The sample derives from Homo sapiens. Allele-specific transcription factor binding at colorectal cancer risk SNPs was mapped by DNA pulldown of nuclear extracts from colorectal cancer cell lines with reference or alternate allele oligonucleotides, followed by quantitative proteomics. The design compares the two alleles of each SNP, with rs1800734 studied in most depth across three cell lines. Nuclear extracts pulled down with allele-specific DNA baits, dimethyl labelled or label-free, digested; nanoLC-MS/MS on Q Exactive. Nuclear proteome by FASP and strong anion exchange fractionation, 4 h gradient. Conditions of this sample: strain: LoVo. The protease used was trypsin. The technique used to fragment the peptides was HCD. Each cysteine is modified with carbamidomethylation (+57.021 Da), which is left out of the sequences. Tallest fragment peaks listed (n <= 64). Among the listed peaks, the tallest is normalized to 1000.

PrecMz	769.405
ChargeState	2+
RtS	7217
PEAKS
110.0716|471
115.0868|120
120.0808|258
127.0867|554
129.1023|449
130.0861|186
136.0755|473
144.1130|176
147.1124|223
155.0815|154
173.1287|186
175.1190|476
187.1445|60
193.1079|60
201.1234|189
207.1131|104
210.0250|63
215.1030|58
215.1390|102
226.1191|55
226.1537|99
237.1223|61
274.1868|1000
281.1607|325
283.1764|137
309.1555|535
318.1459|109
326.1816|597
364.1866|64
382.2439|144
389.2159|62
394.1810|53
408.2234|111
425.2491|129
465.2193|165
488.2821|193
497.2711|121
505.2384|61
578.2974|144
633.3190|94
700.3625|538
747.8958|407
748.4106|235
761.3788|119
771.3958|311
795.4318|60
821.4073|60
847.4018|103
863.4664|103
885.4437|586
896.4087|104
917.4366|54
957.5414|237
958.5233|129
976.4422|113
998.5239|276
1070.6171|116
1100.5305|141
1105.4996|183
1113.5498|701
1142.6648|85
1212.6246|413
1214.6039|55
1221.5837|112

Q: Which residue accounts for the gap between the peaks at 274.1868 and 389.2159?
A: The separation is 115.0291, consistent with aspartate (D) at residue mass 115.0269.

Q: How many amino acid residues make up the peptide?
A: Its length is 14 residues.

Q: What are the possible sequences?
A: (carb)-GPKVDINAPDVDVR
Posterior probability: 98%

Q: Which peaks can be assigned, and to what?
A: y1+ 175.1190, int. VD 215.1030, int. PK 226.1537, y2+ 274.1868, b3-NH3+ 309.1555, b3+ 326.1816, y3+ 389.2159, b4-NH3+ 408.2234, b4+ 425.2491, y4+ 488.2821, y6+ 700.3625, y7+ 771.3958, b8-NH3+ 821.4073, y8+ 885.4437, y9+ 998.5239, y10+ 1113.5498, y11+ 1212.6246